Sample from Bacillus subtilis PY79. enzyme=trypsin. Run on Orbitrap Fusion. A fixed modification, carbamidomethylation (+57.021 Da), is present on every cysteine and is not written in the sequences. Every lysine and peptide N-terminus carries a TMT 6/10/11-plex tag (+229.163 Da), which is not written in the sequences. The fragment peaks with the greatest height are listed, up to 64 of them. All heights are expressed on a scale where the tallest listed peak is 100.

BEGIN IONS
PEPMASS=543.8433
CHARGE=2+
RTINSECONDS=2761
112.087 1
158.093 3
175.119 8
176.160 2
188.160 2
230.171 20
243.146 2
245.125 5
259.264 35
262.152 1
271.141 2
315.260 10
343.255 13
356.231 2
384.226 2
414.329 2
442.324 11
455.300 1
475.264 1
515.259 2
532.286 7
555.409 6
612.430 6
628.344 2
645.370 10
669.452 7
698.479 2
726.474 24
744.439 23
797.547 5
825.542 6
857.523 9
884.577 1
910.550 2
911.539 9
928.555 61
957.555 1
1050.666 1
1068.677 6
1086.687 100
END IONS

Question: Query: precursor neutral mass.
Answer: Computed: 1085.672 Da. Method: (m/z − 1.00728) × 2.

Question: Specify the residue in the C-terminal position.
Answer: R, arginine.

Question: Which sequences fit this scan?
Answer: IVLGGGVSR - 99%

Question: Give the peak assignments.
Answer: 112.087 imm. R-NH3, 158.093 y1-NH3, 175.119 y1, 230.171 cleaved tag, 245.125 y2-NH3, 262.152 y2, 271.141 internal GGGV, 315.260 a1, 343.255 b1, 414.329 a2, 442.324 b2, 475.264 y5, 515.259 y6-NH3, 532.286 y6, 555.409 b3, 612.430 b4, 628.344 y7-NH3, 645.370 y7, 669.452 b5, 698.479 a6, 726.474 b6, 744.439 y8, 797.547 a7, 825.542 b7, 1086.687 prec

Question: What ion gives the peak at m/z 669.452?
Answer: m/z 669.452 represents b5, namely the first 5 residues (IVLGG), charge 1+.

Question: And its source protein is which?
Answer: Glucokinase (glcK, P54495), residues 258 to 266.

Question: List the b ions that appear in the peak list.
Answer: b1, b2, b3, b4, b5, b6 and b7.